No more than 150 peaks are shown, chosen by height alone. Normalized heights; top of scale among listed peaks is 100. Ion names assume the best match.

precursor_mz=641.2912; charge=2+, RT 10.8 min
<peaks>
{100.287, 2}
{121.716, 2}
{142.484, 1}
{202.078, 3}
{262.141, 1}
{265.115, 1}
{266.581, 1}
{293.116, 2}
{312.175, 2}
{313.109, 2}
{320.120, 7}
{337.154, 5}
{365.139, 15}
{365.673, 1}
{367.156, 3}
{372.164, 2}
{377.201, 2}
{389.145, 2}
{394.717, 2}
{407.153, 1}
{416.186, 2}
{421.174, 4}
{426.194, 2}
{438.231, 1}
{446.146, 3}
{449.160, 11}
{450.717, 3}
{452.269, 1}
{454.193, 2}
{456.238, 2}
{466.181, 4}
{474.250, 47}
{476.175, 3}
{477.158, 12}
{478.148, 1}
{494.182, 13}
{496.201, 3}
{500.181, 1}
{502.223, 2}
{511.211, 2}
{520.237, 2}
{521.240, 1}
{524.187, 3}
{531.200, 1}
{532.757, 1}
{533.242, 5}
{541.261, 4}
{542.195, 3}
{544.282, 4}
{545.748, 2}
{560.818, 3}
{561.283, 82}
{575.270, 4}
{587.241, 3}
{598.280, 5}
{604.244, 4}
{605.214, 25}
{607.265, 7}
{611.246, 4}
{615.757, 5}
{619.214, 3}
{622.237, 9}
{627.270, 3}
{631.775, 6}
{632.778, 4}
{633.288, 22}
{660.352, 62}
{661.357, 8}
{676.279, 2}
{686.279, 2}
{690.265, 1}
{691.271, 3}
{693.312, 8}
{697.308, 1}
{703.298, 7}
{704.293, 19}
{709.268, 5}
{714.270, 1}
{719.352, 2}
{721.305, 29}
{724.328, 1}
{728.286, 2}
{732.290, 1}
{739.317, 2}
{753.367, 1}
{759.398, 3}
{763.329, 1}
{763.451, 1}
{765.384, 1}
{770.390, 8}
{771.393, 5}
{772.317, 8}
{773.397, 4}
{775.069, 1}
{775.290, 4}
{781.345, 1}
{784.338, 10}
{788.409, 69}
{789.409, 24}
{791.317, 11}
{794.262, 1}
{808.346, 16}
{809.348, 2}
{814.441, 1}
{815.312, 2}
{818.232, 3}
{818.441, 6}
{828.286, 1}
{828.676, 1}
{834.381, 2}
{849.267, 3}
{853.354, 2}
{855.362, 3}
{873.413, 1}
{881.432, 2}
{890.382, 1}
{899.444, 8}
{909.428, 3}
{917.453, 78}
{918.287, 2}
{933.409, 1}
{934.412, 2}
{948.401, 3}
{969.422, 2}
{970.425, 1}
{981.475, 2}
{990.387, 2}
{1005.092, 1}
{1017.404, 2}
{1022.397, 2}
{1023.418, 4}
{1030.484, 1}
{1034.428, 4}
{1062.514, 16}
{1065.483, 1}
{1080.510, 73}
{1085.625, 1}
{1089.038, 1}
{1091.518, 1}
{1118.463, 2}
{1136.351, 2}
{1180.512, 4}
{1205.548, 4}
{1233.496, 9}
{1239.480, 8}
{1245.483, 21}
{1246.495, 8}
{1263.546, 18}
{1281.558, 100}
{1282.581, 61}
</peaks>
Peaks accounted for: 377.201 y_3 | 474.250 y_4 | 561.283 y_5 | 660.352 y_6 | 788.409 y_7 | 394.717 y_7++ | 917.453 y_8 | 1080.510 y_9 | 202.078 b_2 | 365.139 b_3 | 494.182 b_4 | 622.237 b_5 | 721.305 b_6 | 808.346 b_7 | 1034.428 b_9 | 456.238 y_4-H2O | 770.390 y_7-H2O | 899.444 y_8-H2O | 450.717 y_8-NH3++ | 1062.514 y_9-H2O | 476.175 b_4-H2O | 477.158 b_4-NH3 | 604.244 b_5-H2O | 605.214 b_5-NH3 | 703.298 b_6-H2O | 704.293 b_6-NH3 | 791.317 b_7-NH3 | 1017.404 b_9-NH3 | 1118.463 b_10-NH3 | 337.154 a_3 | 693.312 a_6 | 389.145 internal NYE-H2O | 407.153 internal NYE | 520.237 internal YEQV | 521.240 internal YEQV M+1 | 661.357 y_6 M+1 | 771.393 y_7-H2O M+1 | 789.409 y_7 M+1 | 809.348 b_7 M+1
Possible sequences:
1) SNYEQVSPETK | 99%
Mods: none
Calculated monoisotopic mass: 1280.5885 Da
Precursor mass error: -16.1 ppm
Share of listed intensity explained: 57%
Bond coverage: 8 of 10
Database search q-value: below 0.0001
Taxon: Periconia digitata
Observed mass: 1280.568 Da
Residues whose order the peaks leave open: S1-N2, T10-K11

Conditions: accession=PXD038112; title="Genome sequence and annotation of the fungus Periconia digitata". Source species: Periconia digitata. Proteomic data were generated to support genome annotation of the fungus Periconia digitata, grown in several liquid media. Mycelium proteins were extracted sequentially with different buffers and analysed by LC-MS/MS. Conditions of this sample: strain: Y3 (CNCM I-4278); material: mycelium. Cleavage enzyme: trypsin. The data come from timsTOF Pro.